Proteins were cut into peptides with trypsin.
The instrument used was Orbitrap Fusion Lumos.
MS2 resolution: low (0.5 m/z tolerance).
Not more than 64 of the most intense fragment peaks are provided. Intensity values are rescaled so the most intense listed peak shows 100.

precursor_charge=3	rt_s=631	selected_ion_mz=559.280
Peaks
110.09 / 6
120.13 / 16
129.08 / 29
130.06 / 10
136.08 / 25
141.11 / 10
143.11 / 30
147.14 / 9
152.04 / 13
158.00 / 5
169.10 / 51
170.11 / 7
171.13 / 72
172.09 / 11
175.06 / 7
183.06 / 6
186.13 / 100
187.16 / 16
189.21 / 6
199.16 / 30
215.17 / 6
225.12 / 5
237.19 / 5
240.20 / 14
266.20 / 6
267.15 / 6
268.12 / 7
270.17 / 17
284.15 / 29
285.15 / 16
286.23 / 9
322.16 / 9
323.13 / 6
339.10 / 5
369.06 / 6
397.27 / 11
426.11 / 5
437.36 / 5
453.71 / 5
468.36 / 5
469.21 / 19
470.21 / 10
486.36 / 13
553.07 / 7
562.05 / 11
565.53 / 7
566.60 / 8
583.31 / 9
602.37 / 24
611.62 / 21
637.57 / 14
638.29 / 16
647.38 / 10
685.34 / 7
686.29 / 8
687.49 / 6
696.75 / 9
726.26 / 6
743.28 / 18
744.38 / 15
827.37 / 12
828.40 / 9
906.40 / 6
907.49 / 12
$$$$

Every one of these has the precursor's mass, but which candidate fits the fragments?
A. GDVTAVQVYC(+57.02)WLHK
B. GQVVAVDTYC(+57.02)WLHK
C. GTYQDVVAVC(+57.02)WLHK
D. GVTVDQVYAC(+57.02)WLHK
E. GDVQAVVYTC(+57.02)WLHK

GQVVAVDTYC(+57.02)WLHK, candidate B. Count of matched b and y ions: 8 for A, 13 for B, 8 for C, 7 for D and 6 for E.

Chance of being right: 0.99
Annotated peaks: 110.09: imm(H); 129.08: y(1)-H2O; 136.08: imm(Y); 147.14: y(1); 158.00: a(2); 169.10: b(2)-NH3; 186.13: b(2); 199.16: y(3)++; 266.20: y(2)-H2O; 268.12: b(3)-NH3; 284.15: y(2); 397.27: y(3); 437.36: b(5)-H2O; 453.71: y(6)++; 562.05: y(8)++; 583.31: y(4); 611.62: y(9)++; 696.75: b(12)++ or y(11)++; 726.26: y(5)-NH3; 743.28: y(5); 906.40: y(6)